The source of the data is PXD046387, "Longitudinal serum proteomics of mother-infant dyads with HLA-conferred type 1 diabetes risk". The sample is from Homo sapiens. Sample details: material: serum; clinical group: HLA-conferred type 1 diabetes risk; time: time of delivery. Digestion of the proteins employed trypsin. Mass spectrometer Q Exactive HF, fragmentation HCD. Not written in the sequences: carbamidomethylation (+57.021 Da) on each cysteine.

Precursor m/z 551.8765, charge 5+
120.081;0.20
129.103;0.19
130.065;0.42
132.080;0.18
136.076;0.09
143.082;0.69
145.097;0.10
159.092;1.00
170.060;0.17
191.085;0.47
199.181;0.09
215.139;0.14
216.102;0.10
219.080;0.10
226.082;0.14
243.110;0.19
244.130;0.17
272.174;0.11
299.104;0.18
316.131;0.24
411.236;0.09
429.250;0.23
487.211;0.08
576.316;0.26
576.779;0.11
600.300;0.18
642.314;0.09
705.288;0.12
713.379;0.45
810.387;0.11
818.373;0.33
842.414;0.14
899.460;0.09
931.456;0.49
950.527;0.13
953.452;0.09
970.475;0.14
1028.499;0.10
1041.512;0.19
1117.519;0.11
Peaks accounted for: 120.081 is immonium F | 129.103 is y1-H2O | 159.092 is immonium W | 191.085 is a2 | 219.080 is b2 | 243.110 is internal NQ | 244.130 is y2 | 316.131 is internal WE | 411.236 is y4-H2O | 429.250 is y4 | 576.316 is y5 | 576.779 is y10-NH3^2 | 642.314 is y11^2 | 705.288 is b7 | 713.379 is y6 | 818.373 is b8 | 842.414 is y7 | 931.456 is b9 | 953.452 is y8-NH3 | 970.475 is y8 | 1041.512 is y9
Proposed sequence: SMGGKEDLIWELLNQAQEHFGKD(-h2o)K [0.90]
Modifications: dehydration on D23; Matched intensity: 62%; Protein match: Serotransferrin (TF, P02787); Measured neutral mass: 2754.346 Da